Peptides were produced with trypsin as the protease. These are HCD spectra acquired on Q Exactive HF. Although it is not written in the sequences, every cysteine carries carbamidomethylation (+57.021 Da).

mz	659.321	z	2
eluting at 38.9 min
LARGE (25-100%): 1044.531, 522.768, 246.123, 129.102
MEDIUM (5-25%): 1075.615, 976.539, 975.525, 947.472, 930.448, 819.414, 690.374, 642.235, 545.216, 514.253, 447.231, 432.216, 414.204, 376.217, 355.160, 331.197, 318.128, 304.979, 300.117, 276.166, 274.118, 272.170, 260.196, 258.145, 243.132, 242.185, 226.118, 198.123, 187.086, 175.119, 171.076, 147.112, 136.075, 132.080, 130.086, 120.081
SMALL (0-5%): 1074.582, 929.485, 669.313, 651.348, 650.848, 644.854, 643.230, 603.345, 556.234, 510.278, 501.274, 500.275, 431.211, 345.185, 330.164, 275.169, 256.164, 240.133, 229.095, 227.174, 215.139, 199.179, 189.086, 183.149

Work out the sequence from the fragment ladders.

With m/z 659.321 and charge 2+, the precursor has a neutral mass of 1316.627 Da.

Start at 19.018 (water plus a proton) and follow the y series from the C-terminus:
y1 147.112: +128.094 = K
y2 275.169: +128.057 = Q
y3 376.217: +101.048 = T
y5 603.345: +227.128 = possibly A + R, or L/I + N, or Q + V
y6 690.374: +87.029 = S
y7 819.414: +129.040 = E
y8 947.472: +128.058 = Q
y9 1044.531: +97.059 = P
Difference between MH+ and the last y ion: 273.10 = possibly C(+57.02) + L/I, or S + W

Putting the steps together: <gap 273.10>PQES<gap 227.128>TQK. This is not a full sequence.

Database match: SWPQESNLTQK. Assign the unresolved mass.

- SW: calculated 273.111, observed 273.10
- NL: calculated 227.127, observed 227.128
The whole peptide comes to 1316.636 Da, against 1316.627 measured.

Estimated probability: 0.99
Fragment assignments: y1 147.112, y2 275.169, y3 376.217, y5 603.345, y6 690.374, y7 819.414, y8 947.472, y9 1044.531, y9++ 522.768, b2 274.118, y1-H2O 129.102, y1-NH3 130.086, y2-NH3 258.145, y8-NH3 930.448, y9-NH3++ 514.253, a2 246.123, internal-PQE 355.160, internal-PQESN 556.234, internal-PQESNL 669.313